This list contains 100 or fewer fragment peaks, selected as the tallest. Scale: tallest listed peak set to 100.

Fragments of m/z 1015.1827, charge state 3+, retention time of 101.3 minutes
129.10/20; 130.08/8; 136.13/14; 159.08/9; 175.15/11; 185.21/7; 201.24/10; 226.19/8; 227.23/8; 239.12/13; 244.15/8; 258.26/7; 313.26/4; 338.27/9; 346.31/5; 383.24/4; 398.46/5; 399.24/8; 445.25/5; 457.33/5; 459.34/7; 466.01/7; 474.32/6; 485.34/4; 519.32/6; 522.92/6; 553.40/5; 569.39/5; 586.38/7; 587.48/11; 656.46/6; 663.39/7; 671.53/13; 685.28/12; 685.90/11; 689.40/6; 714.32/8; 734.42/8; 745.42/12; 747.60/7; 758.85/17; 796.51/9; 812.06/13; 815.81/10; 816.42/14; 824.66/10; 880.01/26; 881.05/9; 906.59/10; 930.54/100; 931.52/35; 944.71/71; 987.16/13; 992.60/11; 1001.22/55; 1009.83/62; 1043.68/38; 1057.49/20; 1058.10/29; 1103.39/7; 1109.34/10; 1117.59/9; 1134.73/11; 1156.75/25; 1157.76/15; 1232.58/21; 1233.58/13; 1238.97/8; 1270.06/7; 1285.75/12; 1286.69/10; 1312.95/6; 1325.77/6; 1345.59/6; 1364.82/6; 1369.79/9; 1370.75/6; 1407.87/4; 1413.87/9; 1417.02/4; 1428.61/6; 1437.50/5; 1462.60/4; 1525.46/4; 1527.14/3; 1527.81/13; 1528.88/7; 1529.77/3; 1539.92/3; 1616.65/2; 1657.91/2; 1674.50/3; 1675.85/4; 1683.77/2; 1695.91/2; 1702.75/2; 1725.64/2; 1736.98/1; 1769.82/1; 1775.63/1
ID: DIESIRNFAADHFNQEILPVFLNANR
Estimated confidence: almost certain
Modified residues: none | Calculated monoisotopic mass: 3042.5312 Da | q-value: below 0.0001 | Protein: Aspartate--tRNA ligase, mitochondrial (DARS2, Q6PI48) | Position in protein: 383-408 | Taxon: Homo sapiens | Precursor neutral mass: 3042.526 Da | Order not shown by the fragments: D1-S4, I5-R6, N7-A10, P19-V20, N23-N25
Fragment ions: 175.15 y1 +R, 474.32 y4 +NAN, 587.48 y5 +L, 734.42 y6 +F, 930.54 y8 +PV, 466.01 y8^2, 1043.68 y9 +L, 1156.75 y10 +I, 1285.75 y11 +E, 1413.87 y12 +Q, 1527.81 y13 +N, 906.59 y15^2 +HF, 445.25 b4, 714.32 b6 +IR, 1117.59 b10, 1232.58 b11 +D, 685.28 b12^2 +H, 758.85 b13^2 +F, 815.81 b14^2 +N, 880.01 b15^2 +Q, 944.71 b16^2 +E, 1001.22 b17^2 +I, 1057.49 b18^2 +L, 569.39 y5-H2O, 1657.91 y14-NH3, 201.24 a2, 931.52 y8 isotope, 1157.76 y10 isotope, 1233.58 b11 isotope, 1286.69 y11 isotope, 1528.88 y13 isotope

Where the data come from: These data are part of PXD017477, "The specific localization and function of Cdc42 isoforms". Taxonomy: Homo sapiens. For digestion, trypsin was used. Fragment spectra were generated by HCD and measured on Orbitrap Fusion. Fragment m/z values are accurate only to about 0.5.